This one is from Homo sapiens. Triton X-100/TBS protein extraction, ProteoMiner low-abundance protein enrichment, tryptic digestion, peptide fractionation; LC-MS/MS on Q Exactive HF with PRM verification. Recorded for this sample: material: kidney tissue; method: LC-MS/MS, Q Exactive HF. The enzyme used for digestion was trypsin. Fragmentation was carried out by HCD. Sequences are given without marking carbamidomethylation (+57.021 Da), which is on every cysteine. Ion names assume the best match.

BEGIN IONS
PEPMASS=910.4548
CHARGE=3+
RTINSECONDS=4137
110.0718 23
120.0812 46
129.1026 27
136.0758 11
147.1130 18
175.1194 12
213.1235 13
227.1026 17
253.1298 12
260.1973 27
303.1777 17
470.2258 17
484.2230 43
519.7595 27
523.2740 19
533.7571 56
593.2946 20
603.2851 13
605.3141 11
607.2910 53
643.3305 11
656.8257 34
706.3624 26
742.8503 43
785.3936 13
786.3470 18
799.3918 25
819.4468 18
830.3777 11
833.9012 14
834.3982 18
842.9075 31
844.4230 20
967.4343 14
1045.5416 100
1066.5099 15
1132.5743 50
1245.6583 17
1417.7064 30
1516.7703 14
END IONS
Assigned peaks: immonium H 110.0718 | immonium F 120.0812 | y1-H2O 129.1026 | y1 147.1130 | b2-NH3 227.1026 | y2 260.1973 | b8 2+ 484.2230 | y9 2+ 523.2740 | b9 2+ 533.7571 | y5 605.3141 | b10 2+ 607.2910 | b11 2+ 656.8257 | y6 706.3624 | b13 2+ 742.8503 | b14 2+ 799.3918 | y7 819.4468 | b7 830.3777 | b15-H2O 2+ 833.9012 | b15-NH3 2+ 834.3982 | b15 2+ 842.9075 | b8 967.4343 | y9 1045.5416 | b9 1066.5099 | y10 1132.5743 | y11 1245.6583 | y13 1417.7064 | y14 1516.7703
ID: KDTSNHFHVFVGDLSPEITTEDIK
Probability: 0.99
Molecular formula: C121H185N31O41
Calculated mass: 2728.3344 Da
Precursor mass error: +3.0 ppm
From protein: Nucleolysin TIAR (TIAL1, Q01085)
Residues: 91-114
Protein's organism: Homo sapiens
Observed mass: 2728.343 Da
Order not shown by the fragments: K1-F7, G12-D13, P16-E17, T20-D22